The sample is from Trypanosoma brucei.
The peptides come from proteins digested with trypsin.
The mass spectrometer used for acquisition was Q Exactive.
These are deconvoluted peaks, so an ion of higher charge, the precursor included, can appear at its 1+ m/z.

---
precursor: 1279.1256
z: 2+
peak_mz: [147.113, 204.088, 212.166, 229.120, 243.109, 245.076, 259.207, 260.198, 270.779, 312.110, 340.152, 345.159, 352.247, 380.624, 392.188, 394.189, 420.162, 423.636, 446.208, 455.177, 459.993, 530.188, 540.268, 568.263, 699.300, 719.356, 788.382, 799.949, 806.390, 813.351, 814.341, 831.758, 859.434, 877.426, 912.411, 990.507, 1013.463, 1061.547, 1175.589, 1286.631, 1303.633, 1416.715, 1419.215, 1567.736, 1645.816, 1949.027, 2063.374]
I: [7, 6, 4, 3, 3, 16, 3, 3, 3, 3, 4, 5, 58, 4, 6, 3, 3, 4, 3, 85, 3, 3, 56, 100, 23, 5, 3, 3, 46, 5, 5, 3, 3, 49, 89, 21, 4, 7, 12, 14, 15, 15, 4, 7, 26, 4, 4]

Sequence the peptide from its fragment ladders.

In neutral form, the 2+ precursor at m/z 1279.1256 has a mass of 2556.237 Da.

Starting from water plus a proton (19.018), the y series reads from the C-terminus:
y1 147.113: +128.095 = K
y2 260.198: +113.085 = L/I
y? 719.356: +459.158 = a stretch of undetermined residues
y? 806.390: +87.034 = S
y? 877.426: +71.036 = A
y? 990.507: +113.081 = L/I
y? 1061.547: +71.040 = A
y? 1175.589: +114.042 = N
y? 1303.633: +128.044 = Q
y? 1416.715: +113.082 = L/I
y? 1645.816: +229.101 = a gap that fits Q + T (order open)
MH+ minus the last y ion: 911.43 = a stretch of undetermined residues

b ladder from the N-terminus, baseline proton = 1.007:
b? 340.152: +339.145 = a stretch of undetermined residues
b? 455.177: +115.025 = D
b? 568.263: +113.086 = L/I
b? 699.300: +131.037 = M
b? 813.351: +114.051 = N
b? 912.411: +99.060 = V
b? 1013.463: +101.052 = T
b? 1567.736: +554.273 = a stretch of undetermined residues

Joining the ladders at b 1013.463 and y 1416.715: 128.07 = Q

Together the steps give (339.145 Da)DLMNVTQLQNALAS(459.158 Da)LK, with each open stretch written as its mass. Read L as L or I.

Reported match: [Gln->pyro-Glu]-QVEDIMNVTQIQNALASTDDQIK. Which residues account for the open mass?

[Gln->pyro-Glu]-QVE weighs 339.143, for the gap of 339.145.
TDDQ weighs 459.160, for the gap of 459.158.
Peptide mass: 2556.238 Da (calculated).

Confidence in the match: near certain, 99%
Annotated peaks: 147.113 y1, 229.120 int VE, 243.109 int QN, 245.076 int ED, 260.198 y2, 340.152 b3, 345.159 int MNV, 446.208 int MNVT, 455.177 b4, 540.268 a5, 568.263 b5, 699.300 b6, 719.356 y6, 788.382 y7-H2O, 806.390 y7, 813.351 b7, 877.426 y8, 912.411 b8, 990.507 y9, 1013.463 b9, 1061.547 y10, 1175.589 y11, 1286.631 y12-NH3, 1303.633 y12, 1416.715 y13, 1567.736 b14, 1645.816 y15